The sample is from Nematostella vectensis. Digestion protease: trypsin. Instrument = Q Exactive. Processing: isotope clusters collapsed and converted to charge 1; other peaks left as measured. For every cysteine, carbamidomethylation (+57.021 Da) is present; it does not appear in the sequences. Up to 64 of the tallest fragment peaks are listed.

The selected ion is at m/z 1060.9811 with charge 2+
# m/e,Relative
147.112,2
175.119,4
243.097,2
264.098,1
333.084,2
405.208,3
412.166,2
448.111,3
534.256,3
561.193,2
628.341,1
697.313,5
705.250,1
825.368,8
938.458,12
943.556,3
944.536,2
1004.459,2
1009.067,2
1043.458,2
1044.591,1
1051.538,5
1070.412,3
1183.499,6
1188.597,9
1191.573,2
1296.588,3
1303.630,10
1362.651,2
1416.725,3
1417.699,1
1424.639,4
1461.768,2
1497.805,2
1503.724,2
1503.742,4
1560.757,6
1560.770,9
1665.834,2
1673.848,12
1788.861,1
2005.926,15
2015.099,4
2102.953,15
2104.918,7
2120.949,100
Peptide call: DGCDLGSLDHLLQYETER (99%)
Mods: only the fixed ones
Elemental formula: C88H137N25O34S
Theoretical neutral mass: 2119.9480 Da
Bonds covered: 15 of 17
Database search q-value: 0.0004
Source protein: Ubiquinone biosynthesis monooxygenase COQ6, mitochondrial (NEMVEDRAFT_v1g182839, A7RWT5)
Order taken from the database: G2-C3, T16-E17
What each peak is:
175.119	y1
405.208	y3
534.256	y4
697.313	y5
825.368	y6
938.458	y7
1051.538	y8
1188.597	y9
1303.630	y10
1416.725	y11
1503.742	y12
1560.770	y13
1673.848	y14
1788.861	y15
2005.926	y17
333.084	b3
448.111	b4
561.193	b5
705.250	b7
1070.412	b10
1183.499	b11
1296.588	b12
1424.639	b13
2120.949	precursor